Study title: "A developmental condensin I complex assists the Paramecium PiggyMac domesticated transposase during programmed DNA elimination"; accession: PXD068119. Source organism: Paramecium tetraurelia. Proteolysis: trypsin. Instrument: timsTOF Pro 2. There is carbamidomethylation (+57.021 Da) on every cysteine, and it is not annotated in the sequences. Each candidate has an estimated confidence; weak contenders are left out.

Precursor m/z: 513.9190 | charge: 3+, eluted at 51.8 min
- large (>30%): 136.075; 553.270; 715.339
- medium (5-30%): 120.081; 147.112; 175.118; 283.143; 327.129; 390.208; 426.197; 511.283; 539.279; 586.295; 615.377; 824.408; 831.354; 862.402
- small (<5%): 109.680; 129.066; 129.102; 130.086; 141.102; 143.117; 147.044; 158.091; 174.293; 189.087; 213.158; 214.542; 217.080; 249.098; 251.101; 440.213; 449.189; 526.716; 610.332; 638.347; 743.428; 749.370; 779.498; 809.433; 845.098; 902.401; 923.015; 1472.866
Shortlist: {"VPNDIVADYYSQR": "near certain"}
PTMs: none
Elemental formula: C68H102N18O23
Mass error: -0.9 ppm
Explained intensity: 57%
Observed mass: 1538.735 Da
Explained peaks: {"136.075": "imm(Y)", "553.270": "y4", "390.208": "y3", "539.279": "b5", "327.129": "internal-YY", "824.408": "b8", "175.118": "y1", "831.354": "y6", "426.197": "b4", "511.283": "a5", "638.347": "b6", "440.213": "internal-PNDI", "902.401": "y7", "251.101": "internal-YS", "158.091": "y1-NH3", "213.158": "internal-IV"}